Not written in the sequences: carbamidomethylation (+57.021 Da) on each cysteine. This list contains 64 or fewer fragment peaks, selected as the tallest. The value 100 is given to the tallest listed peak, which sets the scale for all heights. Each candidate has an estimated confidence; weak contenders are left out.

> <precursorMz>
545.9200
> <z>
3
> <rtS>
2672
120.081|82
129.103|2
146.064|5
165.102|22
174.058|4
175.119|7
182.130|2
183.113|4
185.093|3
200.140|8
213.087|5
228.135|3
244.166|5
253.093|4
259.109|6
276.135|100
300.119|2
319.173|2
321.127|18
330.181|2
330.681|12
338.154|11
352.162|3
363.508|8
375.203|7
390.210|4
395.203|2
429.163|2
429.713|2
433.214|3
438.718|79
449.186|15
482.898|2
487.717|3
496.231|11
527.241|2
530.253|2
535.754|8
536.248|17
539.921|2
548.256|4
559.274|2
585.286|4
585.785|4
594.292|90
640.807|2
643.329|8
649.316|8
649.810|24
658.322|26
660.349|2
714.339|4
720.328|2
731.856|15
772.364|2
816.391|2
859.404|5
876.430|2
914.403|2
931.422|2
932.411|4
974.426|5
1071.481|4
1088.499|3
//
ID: (+42.01)-MFQVPDSEGGRAGSR (firm, 99%)
Monoisotopic mass: 1634.7471 Da; Mass error: -5.5 ppm; Protein: Jupiter microtubule associated homolog 2 (JPT2, Q9H910); Organism: Homo sapiens; Neutral mass: 1634.738 Da; Order taken from the database: G9-R11, G13-S14
Ion assignments: 175.119 is y1+, 319.173 is y3+, 390.210 is y4+, 660.349 is y7+, 330.681 is y7++, 395.203 is y8++, 876.430 is y9+, 438.718 is y9++, 496.231 is y10++, 1088.499 is y11+, 594.292 is y12++, 658.322 is y13++, 731.856 is y14++, 174.058 is b1+, 321.127 is b2+, 449.186 is b3+, 548.256 is b4+, 643.329 is y7-NH3+, 772.364 is y8-NH3+, 859.404 is y9-NH3+, 429.713 is y9-H2O++, 974.426 is y10-NH3+, 487.717 is y10-NH3++, 1071.481 is y11-NH3+, 535.754 is y11-H2O++, 536.248 is y11-NH3++, 585.286 is y12-H2O++, 585.785 is y12-NH3++, 649.316 is y13-H2O++, 649.810 is y13-NH3++, 146.064 is a1+, 539.921 is precursor-H2O+++, 185.093 is int. PD-CO, 200.140 is int. QV-CO, 213.087 is int. PD, 228.135 is int. QV, 276.135 is int. FQ, 300.119 is int. PDS, 375.203 is int. FQV, 429.163 is int. PDSE, 120.081 is imm. F

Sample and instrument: Source organism: Homo sapiens. Digestion was done with trypsin. How were the ions fragmented? By HCD.